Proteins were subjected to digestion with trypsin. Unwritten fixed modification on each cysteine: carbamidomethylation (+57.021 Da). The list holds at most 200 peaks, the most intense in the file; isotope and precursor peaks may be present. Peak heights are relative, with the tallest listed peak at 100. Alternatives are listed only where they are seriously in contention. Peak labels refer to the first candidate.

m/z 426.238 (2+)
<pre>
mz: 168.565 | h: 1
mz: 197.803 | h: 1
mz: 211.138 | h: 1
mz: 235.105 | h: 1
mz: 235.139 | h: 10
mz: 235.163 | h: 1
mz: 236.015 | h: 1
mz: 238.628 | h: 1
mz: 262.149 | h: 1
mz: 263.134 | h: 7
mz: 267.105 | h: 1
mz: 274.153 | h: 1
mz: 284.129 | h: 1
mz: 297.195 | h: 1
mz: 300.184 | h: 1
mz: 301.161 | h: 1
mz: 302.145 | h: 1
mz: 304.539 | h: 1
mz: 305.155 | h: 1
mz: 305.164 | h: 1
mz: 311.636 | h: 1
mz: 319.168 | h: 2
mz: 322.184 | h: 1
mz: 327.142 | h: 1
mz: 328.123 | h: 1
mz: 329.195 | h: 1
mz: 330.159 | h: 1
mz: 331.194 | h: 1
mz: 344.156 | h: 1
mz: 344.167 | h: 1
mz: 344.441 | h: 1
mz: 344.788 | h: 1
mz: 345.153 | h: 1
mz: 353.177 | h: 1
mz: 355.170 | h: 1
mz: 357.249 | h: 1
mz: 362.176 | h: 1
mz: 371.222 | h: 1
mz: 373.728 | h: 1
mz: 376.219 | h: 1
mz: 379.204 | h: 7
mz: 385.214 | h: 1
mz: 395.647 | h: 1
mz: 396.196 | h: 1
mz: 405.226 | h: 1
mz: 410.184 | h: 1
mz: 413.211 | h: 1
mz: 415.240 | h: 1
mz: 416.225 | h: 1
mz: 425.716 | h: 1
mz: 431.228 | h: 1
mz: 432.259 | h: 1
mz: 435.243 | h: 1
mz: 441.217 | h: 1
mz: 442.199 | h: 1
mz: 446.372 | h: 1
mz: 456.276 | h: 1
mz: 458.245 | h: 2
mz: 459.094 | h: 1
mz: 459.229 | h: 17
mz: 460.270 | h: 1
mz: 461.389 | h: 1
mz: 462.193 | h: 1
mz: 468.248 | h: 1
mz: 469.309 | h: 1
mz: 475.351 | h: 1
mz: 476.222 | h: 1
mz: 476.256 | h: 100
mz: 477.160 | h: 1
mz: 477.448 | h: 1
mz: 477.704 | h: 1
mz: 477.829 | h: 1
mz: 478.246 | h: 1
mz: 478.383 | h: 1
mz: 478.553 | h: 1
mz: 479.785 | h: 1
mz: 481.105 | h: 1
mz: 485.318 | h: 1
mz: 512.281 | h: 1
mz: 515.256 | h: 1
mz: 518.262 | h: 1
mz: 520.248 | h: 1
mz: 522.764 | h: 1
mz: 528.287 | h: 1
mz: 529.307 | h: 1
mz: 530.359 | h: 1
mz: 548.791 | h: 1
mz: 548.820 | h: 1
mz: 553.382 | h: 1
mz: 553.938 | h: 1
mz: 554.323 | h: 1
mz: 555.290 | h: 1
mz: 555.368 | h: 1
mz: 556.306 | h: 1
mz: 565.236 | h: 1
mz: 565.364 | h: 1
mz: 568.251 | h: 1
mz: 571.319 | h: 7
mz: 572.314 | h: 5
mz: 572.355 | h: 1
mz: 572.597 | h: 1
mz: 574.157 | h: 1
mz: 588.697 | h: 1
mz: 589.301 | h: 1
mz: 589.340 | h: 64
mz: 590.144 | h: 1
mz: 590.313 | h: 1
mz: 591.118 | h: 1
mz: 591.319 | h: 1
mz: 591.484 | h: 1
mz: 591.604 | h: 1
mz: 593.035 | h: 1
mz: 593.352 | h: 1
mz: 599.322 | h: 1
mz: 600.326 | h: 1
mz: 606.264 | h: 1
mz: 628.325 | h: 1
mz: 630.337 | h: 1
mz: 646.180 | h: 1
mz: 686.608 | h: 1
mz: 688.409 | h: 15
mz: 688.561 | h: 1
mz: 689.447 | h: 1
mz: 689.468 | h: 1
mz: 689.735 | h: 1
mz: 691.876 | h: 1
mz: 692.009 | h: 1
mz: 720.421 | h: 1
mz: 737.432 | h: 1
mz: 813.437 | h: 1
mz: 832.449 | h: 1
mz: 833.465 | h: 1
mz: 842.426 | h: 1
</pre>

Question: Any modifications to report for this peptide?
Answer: None.

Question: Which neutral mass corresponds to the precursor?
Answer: 850.461 Da = 2 × (m/z − 1.00728).

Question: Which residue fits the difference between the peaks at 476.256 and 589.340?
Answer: The residue matching the gap of 113.084 is leucine or isoleucine (L/I), residue mass 113.084.

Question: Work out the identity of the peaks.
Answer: 235.139: a2 | 238.628: y4^2+ | 263.134: b2 | 302.145: internal PGF | 305.155: y2-NH3 | 322.184: y2 | 362.176: y3-NH3 | 376.219: b3 | 379.204: y3 | 458.245: y4-H2O | 459.229: y4-NH3 | 476.256: y4 | 512.281: b5-H2O | 572.314: y5-NH3 | 589.340: y5 | 688.409: y6

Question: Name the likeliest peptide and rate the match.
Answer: YVIPGFR
Estimated probability: 98%

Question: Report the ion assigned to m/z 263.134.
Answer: m/z 263.134 represents b2, namely the first 2 residues (YV), charge 1+.